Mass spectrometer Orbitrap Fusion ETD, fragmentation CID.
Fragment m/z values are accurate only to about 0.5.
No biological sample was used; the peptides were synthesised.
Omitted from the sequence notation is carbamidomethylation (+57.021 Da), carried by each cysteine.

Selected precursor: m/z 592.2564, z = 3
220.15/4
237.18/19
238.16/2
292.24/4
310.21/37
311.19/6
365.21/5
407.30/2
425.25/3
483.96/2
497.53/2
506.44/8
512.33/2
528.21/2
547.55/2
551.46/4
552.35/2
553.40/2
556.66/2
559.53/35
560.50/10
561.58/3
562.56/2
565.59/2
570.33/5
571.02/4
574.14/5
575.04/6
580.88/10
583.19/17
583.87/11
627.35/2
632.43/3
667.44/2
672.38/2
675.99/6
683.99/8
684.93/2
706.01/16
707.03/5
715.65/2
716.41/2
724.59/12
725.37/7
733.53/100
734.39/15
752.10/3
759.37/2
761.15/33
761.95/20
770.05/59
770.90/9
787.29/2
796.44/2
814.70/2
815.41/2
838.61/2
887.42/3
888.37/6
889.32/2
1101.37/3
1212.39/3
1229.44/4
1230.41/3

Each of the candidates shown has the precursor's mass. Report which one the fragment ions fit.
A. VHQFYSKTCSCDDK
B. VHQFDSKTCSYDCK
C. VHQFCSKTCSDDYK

VHQFCSKTCSDDYK, option C. How many b and y ions does each candidate match? 9 for A, 13 for B and 20 for C.

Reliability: very high
Peak assignments: b2 (237.18), y2-H2O (292.24), y2 (310.21), b3 (365.21), y3 (425.25), b4 (512.33), y13³⁺ (559.53), b9²⁺ (575.04), y5 (627.35), y10²⁺ (632.43), b5 (672.38), b11²⁺ (675.99), y11²⁺ (706.01), b12-H2O²⁺ (724.59), b12²⁺ (733.53), b6 (759.37), y12²⁺ (770.05), y6 (787.29), y13²⁺ (838.61), b7 (887.42), y7 (888.37), y7 13C (889.32)